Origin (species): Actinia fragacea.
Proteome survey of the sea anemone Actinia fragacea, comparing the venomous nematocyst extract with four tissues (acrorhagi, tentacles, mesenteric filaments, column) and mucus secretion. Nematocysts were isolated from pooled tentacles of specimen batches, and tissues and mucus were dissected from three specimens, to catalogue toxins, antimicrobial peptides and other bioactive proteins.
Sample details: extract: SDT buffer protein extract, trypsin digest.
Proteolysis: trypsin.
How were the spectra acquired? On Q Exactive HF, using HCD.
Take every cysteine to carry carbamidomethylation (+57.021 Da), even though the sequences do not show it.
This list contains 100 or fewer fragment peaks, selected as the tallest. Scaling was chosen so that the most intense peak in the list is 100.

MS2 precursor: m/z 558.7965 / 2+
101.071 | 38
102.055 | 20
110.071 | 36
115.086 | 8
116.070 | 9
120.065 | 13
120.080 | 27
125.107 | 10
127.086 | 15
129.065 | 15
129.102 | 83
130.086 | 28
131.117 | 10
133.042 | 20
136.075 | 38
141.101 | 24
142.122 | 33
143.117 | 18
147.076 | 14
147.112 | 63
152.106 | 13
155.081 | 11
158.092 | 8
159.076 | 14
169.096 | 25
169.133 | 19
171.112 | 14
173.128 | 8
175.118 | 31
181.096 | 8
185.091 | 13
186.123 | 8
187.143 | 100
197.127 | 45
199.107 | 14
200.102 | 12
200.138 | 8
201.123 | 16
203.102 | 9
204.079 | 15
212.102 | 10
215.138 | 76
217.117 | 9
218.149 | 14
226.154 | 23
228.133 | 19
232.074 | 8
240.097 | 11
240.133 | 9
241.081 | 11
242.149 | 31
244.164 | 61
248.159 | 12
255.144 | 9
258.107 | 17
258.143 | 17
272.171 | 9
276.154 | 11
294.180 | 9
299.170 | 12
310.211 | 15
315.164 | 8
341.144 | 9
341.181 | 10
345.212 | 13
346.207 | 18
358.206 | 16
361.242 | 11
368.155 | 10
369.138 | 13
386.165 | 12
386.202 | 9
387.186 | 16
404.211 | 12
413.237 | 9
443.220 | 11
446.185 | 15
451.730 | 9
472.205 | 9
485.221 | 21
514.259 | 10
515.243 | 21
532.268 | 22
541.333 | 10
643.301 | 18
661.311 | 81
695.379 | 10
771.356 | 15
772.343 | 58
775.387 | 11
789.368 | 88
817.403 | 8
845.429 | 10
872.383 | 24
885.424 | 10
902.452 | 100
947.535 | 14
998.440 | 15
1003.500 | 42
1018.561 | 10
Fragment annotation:
* 147.11 = y1
* 276.15 = y2
* 404.21 = y3
* 532.27 = y4
* 661.31 = y5
* 789.37 = y6
* 902.45 = y7
* 451.73 = y7²⁺
* 1003.50 = y8
* 215.14 = b2
* 129.10 = y1-H2O
* 130.09 = y1-NH3
* 258.14 = y2-H2O
* 386.20 = y3-H2O
* 387.19 = y3-NH3
* 514.26 = y4-H2O
* 515.24 = y4-NH3
* 643.30 = y5-H2O
* 771.36 = y6-H2O
* 772.34 = y6-NH3
* 885.42 = y7-NH3
* 443.22 = y7-NH3²⁺
* 197.13 = b2-H2O
* 310.21 = b3-H2O
* 187.14 = a2
* 240.10 = internal QE-H2O
* 242.15 = internal LQ
* 258.11 = internal QE
* 368.16 = internal QEQ-H2O
* 386.17 = internal QEQ
* 101.07 = imm(Q)
* 102.06 = imm(E)
Peptide: LTLQEQQEK
How sure: almost certain
Elemental formula: C47H81N13O18
Precursor mass error: -3.4 ppm
Share of listed intensity explained: 52%
Bonds covered: 8 of 8
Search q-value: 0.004
Neutral mass: 1115.578 Da
Residues whose order the peaks leave open: none